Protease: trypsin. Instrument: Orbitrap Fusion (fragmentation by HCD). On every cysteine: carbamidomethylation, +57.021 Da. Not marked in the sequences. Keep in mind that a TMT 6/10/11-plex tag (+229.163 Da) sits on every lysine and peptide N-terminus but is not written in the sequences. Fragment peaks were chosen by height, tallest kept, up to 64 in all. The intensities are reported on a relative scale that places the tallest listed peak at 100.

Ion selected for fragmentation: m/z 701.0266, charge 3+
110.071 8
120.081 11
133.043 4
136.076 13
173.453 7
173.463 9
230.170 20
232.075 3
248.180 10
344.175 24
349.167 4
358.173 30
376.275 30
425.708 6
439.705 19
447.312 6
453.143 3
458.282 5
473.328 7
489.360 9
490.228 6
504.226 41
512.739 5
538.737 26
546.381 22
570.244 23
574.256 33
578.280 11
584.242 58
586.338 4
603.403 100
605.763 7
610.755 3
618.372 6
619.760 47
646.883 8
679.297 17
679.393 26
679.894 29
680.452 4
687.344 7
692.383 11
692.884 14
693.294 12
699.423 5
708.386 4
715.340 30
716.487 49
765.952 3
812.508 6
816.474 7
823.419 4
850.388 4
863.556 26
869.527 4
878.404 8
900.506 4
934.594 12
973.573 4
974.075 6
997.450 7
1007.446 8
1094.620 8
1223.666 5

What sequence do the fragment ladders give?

Precursor: m/z 701.0266; charge: 3+; neutral mass: 2100.058 Da.

Reading from the C-terminal end, the y series starts at water plus a proton (19.018):
y1 376.275: +357.257 = K(+229.16)
y2 489.360: +113.085 = L/I
y3 546.381: +57.021 = G
y4 603.403: +57.022 = G
y5 716.487: +113.084 = L/I
y6 863.556: +147.069 = F
y7 934.594: +71.038 = A
y8 1094.620: +160.026 = C(+57.02)
y9 1223.666: +129.046 = E
Final y -> MH+: 877.40 = an unassigned stretch

Here is the b series, read from the N-terminus and starting from a proton (1.007):
b 578.280: +577.273 = an unassigned stretch
b 715.340: +137.060 = H
b 878.404: +163.064 = Y
b 1007.446: +129.042 = E

The steps fix (577.273 Da)HYECAFLGGLK, where a mass stands for residues that they leave open. L = Leu or Ile.

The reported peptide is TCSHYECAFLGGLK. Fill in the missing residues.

577.273 Da is [TMT6plex]-TC[Carbamidomethyl]S, whose residues add up to 577.273.
The peptide's calculated mass is 2100.054 Da.

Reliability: near certain
Peaks accounted for: immonium H = 110.071; immonium F = 120.081; immonium C(cam) = 133.043; immonium Y = 136.076; cleaved tag = 230.170; internal-CA = 232.075; b4-H2O++ = 349.167; b4++ = 358.173; y1 = 376.275; b5++ = 439.705; internal-YEC = 453.143; y2 = 489.360; b6++ = 504.226; y3 = 546.381; b3 = 578.280; b7++ = 584.242; y4 = 603.403; b8-H2O++ = 610.755; b8++ = 619.760; a4 = 687.344; b9++ = 693.294; b4 = 715.340; y5 = 716.487; y6 = 863.556; b5 = 878.404; y7 = 934.594; b6 = 1007.446; y8 = 1094.620; y9 = 1223.666